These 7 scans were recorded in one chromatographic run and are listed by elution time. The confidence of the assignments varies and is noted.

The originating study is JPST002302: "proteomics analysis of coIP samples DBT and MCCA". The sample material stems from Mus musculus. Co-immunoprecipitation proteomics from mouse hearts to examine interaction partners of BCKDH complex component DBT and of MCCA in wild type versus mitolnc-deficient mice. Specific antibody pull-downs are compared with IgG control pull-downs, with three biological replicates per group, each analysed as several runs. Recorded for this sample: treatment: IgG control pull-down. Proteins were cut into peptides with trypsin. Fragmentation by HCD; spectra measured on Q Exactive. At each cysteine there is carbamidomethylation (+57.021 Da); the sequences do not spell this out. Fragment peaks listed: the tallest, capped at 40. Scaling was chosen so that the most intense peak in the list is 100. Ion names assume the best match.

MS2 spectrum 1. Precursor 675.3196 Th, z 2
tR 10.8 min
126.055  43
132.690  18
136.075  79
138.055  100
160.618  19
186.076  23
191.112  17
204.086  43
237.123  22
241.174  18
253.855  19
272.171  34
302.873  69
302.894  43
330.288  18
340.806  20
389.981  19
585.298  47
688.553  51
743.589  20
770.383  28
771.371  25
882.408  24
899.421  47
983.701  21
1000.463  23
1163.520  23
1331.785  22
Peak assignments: y(2)+ (272.17), y(5)+ (585.30), y(7)+ (771.37), y(8)+ (899.42), y(9)+ (1000.46), y(10)+ (1163.52), imm. Y (136.08)
Best match: VSYTQGQ[Deamidated]SPEPR
How sure: 75%
Runners-up: VSYTQ[Deamidated]GQSPEPR, probability 25%
The doubt is over which residue is modified.

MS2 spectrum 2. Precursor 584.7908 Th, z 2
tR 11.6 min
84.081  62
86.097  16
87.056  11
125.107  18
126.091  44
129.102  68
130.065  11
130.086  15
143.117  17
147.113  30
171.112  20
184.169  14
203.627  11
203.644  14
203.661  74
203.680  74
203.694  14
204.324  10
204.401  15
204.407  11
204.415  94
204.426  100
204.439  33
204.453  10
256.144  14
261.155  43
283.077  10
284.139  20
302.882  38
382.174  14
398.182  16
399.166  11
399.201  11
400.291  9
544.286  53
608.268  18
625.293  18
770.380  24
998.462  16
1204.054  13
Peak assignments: y(1)+ (147.11), y(2)+ (261.16), y(4)+ (544.29), y(6)+ (770.38), y(8)+ (998.46), b(1)+ (171.11), b(3)+ (399.20), b(5)+ (625.29), y(1)-H2O+ (129.10), y(1)-NH3+ (130.09), b(3)-NH3+ (382.17), b(5)-NH3+ (608.27), a(1)+ (143.12), int. PWN (398.18), imm. K-NH3 (84.08), imm. N (87.06)
Best match: [Acetyl]-KNNPEPWNK
How sure: 85%

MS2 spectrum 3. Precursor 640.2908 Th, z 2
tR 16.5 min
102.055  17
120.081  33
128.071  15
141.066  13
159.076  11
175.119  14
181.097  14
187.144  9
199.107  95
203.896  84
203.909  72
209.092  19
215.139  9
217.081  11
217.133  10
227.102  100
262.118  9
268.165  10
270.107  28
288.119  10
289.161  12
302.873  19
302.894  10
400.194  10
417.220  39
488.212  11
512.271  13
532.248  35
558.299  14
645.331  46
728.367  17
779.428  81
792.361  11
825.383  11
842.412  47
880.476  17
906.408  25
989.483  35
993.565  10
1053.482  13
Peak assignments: y(1)+ (175.12), y(2)+ (289.16), y(3)+ (417.22), y(4)+ (532.25), y(5)+ (645.33), y(6)+ (792.36), y(7)+ (906.41), y(8)+ (1053.48), b(2)+ (227.10), b(4)+ (488.21), y(3)-NH3+ (400.19), y(6)-CH4SO+ (728.37), y(7)-CH4SO+ (842.41), y(8)-CH4SO+ (989.48), b(2)-H2O+ (209.09), a(1)+ (128.07), a(2)+ (199.11), int. FN (262.12), imm. E (102.06), imm. F (120.08)
Best match: [Delta:H(2)C(2)]-EAFNM[Oxidation]IDQNR
How sure: 85%

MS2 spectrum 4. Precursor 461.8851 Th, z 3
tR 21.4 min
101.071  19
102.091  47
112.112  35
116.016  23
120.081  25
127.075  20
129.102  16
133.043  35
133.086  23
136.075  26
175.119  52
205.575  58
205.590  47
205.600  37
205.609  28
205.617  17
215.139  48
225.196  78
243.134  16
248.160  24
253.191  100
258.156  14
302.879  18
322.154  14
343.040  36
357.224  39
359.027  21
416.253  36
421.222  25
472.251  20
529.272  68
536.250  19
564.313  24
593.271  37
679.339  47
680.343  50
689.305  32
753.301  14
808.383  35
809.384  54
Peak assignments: y(1)+ (175.12), y(2)+ (322.15), y(3)+ (421.22), y(4)+ (536.25), y(5)+ (593.27), y(6)+ (753.30), b(2)+ (253.19), b(3)+ (416.25), y(2)-CH4SO+ (258.16), y(3)-CH4SO+ (357.22), y(4)-CH4SO+ (472.25), y(5)-CH4SO+ (529.27), y(6)-CH4SO+ (689.31), a(1)+ (112.11), a(2)+ (225.20), imm. Q (101.07), imm. C(cam) (133.04), imm. Y (136.08)
Best match: [Delta:H(2)C(2)]-ILYSQCGDVM[Oxidation]R
How sure: 85%

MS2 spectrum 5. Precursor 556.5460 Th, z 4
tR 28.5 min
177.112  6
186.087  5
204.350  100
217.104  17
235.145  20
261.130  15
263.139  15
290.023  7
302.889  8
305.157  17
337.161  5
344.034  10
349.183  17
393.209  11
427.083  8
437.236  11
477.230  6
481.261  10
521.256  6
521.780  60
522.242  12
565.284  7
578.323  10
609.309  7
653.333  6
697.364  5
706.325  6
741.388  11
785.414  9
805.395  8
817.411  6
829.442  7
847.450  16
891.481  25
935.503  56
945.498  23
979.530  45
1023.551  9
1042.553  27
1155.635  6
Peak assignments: none
Best match: no reliable match

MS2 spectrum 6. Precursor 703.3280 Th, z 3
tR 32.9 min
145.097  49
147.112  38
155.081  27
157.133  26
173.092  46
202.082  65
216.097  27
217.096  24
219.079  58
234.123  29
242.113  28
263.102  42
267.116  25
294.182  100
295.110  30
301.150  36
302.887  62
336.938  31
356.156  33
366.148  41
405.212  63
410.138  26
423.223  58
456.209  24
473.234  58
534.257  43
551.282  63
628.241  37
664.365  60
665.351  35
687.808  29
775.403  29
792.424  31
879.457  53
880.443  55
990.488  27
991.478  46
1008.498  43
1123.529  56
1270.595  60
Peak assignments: y(1)+ (147.11), y(2)+ (294.18), y(3)+ (423.22), y(4)+ (551.28), y(5)+ (664.37), y(6)+ (792.42), y(7)+ (879.46), y(8)+ (1008.50), y(9)+ (1123.53), y(10)+ (1270.60), b(2)+ (173.09), b(5)+ (473.23), y(3)-H2O+ (405.21), y(4)-NH3+ (534.26), y(6)-NH3+ (775.40), y(8)-H2O+ (990.49), y(8)-NH3+ (991.48), b(2)-H2O+ (155.08), b(3)-H2O+ (242.11), b(4)-H2O+ (356.16), b(5)-NH3+ (456.21), a(2)+ (145.10), int. SN (202.08), int. SQ (216.10), int. AM[Oxidation] (219.08), int. FD (263.10), int. M[Oxidation]F-CO (267.12), int. M[Oxidation]F (295.11), int. SNV (301.15), int. FAM[Oxidation] (366.15), int. M[Oxidation]FD (410.14)
Best match: ATSNVFAM[Oxidation]FDQ[Deamidated]SQIQEFK
How sure: 95%

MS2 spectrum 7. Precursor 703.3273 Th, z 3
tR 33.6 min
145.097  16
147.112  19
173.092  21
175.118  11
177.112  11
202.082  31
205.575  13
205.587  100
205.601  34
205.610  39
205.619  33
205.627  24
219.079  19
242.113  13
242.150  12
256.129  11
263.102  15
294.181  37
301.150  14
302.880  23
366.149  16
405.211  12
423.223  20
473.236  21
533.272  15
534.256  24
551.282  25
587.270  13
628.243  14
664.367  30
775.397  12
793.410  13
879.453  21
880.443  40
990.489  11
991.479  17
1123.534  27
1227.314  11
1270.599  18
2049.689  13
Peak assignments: y(1)+ (147.11), y(2)+ (294.18), y(3)+ (423.22), y(4)+ (551.28), y(5)+ (664.37), y(6)+ (793.41), y(7)+ (880.44), y(9)+ (1123.53), y(10)+ (1270.60), b(2)+ (173.09), b(5)+ (473.24), y(3)-H2O+ (405.21), y(4)-H2O+ (533.27), y(4)-NH3+ (534.26), y(6)-H2O+ (775.40), y(8)-H2O+ (990.49), y(8)-NH3+ (991.48), b(3)-H2O+ (242.11), a(2)+ (145.10), int. SN (202.08), int. AM[Oxidation] (219.08), int. IQ (242.15), int. FD (263.10), int. SNV (301.15), int. FAM[Oxidation] (366.15)
Best match: ATSNVFAM[Oxidation]FDQSQ[Deamidated]IQEFK
How sure: 98%